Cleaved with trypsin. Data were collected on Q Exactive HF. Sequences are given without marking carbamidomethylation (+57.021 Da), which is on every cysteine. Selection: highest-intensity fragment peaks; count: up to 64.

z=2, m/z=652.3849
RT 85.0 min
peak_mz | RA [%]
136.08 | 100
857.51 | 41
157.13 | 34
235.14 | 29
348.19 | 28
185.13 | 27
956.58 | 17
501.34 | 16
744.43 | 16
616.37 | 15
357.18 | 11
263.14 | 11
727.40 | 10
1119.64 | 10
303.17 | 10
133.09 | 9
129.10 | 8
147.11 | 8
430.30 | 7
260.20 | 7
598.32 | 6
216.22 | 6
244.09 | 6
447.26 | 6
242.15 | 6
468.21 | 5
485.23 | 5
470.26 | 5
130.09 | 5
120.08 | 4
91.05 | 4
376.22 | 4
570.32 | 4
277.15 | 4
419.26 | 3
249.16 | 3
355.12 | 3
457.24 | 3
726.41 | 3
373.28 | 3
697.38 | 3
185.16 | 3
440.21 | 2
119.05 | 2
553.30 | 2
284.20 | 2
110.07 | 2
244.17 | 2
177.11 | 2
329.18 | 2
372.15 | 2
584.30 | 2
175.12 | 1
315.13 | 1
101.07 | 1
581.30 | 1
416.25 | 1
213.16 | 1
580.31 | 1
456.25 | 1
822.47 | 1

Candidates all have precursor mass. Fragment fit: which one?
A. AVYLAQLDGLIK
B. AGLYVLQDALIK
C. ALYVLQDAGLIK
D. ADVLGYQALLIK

Chosen: C (ALYVLQDAGLIK). The matched b and y ions number 6 for A, 4 for B, 13 for C and 4 for D.

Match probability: 99%
Assigned peaks: 101.07 imm(Q) | 129.10 y(1)-18 | 130.09 y(1)-17 | 136.08 imm(Y) | 147.11 y(1) | 157.13 a(2) | 185.13 b(2) | 185.16 int(VL-28) | 213.16 int(VL) | 235.14 int(YV-28) | 242.15 int(LQ) | 244.09 int(QD) | 249.16 int(LY-28) | 260.20 y(2) | 263.14 int(YV) | 277.15 int(LY) | 284.20 int(GLI) | 315.13 int(QDA) | 348.19 b(3) | 357.18 int(LQD) | 372.15 int(QDAG) | 373.28 y(3) | 376.22 int(LYV) | 419.26 a(4) | 430.30 y(4) | 447.26 b(4) | 456.25 int(VLQD) | 501.34 y(5) | 616.37 y(6) | 726.41 y(7)-18 | 727.40 y(7)-17 | 744.43 y(7) | 857.51 y(8) | 956.58 y(9) | 1119.64 y(10)